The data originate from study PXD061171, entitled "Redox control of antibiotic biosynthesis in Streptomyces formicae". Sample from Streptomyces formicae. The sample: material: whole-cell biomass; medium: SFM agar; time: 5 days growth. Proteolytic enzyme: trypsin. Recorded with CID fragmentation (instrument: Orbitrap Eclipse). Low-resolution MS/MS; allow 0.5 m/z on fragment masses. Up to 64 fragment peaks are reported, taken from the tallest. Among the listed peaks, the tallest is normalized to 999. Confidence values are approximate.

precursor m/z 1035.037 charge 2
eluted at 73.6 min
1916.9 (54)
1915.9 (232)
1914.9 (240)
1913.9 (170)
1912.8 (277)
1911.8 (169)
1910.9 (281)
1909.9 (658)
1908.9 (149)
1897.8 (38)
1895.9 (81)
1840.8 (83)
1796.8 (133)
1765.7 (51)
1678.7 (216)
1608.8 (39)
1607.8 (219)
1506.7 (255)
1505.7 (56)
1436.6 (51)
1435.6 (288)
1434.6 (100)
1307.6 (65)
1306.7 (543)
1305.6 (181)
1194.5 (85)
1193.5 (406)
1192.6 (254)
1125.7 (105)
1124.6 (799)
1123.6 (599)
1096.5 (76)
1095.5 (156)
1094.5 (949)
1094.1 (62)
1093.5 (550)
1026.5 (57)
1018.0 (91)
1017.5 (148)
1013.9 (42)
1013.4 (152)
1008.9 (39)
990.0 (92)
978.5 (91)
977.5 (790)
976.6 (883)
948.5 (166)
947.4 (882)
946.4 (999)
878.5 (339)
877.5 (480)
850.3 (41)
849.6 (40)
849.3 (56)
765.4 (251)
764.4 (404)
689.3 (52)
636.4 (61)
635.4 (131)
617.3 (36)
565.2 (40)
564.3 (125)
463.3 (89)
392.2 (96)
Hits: {"[+304.2071]-SATAELVFPC[+57.0215]GGTAEVR": "very strong"}
Modifications: a TMTpro tag on the N-terminus and carbamidomethylation on C10 | Chemical formula: C83[13C]7H146N22[15N]2O29S | Calculated mass: 2068.0584 Da | Source protein: Oxidoreductase, N-terminal:Oxidoreductase, C-terminal (KY5_0713, A0A291Q1X2)
Peak identities:
- y7, 689.3
- y8, 849.3
- y9, 946.4
- y10, 1093.5
- y11, 1192.6
- y12, 1305.6
- y13, 1434.6
- y14, 1505.7
- b1, 392.2
- b2, 463.3
- b3, 564.3
- b4, 635.4
- b5, 764.4
- b6, 877.5
- b7, 976.6
- b8, 1123.6
- b4-H2O, 617.3
- a6, 849.6
- b3 isotope, 565.2
- b4 isotope, 636.4
- b5 isotope, 765.4
- b6 isotope, 878.5